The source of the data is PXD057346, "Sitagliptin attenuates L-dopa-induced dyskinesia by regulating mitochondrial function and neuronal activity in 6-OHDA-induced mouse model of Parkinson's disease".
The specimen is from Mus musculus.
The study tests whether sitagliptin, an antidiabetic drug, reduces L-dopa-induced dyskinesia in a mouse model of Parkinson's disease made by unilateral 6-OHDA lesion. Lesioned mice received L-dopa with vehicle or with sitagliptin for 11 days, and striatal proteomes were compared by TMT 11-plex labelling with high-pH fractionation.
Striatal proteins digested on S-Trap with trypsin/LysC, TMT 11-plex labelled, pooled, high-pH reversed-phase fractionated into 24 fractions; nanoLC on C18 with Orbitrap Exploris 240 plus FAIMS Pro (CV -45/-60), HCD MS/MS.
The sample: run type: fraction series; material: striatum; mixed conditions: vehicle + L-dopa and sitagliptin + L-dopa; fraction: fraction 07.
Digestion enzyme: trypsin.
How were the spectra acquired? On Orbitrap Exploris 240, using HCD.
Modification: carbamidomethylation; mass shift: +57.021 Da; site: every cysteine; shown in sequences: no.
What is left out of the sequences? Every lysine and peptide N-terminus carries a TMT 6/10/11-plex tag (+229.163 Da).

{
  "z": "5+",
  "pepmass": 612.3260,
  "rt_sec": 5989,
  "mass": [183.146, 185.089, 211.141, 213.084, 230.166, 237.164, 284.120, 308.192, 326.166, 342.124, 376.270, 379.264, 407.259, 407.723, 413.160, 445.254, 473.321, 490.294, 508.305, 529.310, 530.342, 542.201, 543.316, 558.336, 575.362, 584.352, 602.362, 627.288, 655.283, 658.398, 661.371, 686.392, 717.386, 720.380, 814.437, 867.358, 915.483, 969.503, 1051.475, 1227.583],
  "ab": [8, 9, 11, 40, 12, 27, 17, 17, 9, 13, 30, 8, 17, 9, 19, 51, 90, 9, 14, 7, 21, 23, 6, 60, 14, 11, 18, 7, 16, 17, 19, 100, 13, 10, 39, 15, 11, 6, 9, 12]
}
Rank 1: GTGLQPGEEELPDIAPPLVTPDEPK - 99%
Modified residues: only the fixed ones
Elemental formula: C131[13C]8H223N29[15N]2O45
Precursor error: -12.6 ppm
Bond coverage: 12 of 24
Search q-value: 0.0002
Protein: Ubiquitin carboxyl-terminal hydrolase 5 (Usp5, P56399)
Residues the ladder does not order: G1-G3, P6-E8, L11-A15, P16-V19
Labelled peaks: 183.146: int LP-CO, 185.089: int PD-CO, 211.141: int LP, 213.084: int PD, 230.166: cleaved tag, 237.164: y(2)++, 284.120: int PGE, 308.192: int PPL, 326.166: int LPD, 342.124: int PDE, 376.270: y(1), 407.259: int PPLV, 407.723: y(5)++, 413.160: int PGEE, 445.254: b(3), 473.321: y(2), 508.305: int PPLVT, 530.342: a(4), 542.201: int PGEEE, 558.336: b(4), 584.352: y(3)-H2O, 602.362: y(3), 655.283: int PGEEEL, 658.398: a(5), 661.371: y(10)++, 686.392: b(5), 717.386: y(4), 814.437: y(5), 915.483: y(6), 969.503: b(8), 1227.583: b(10)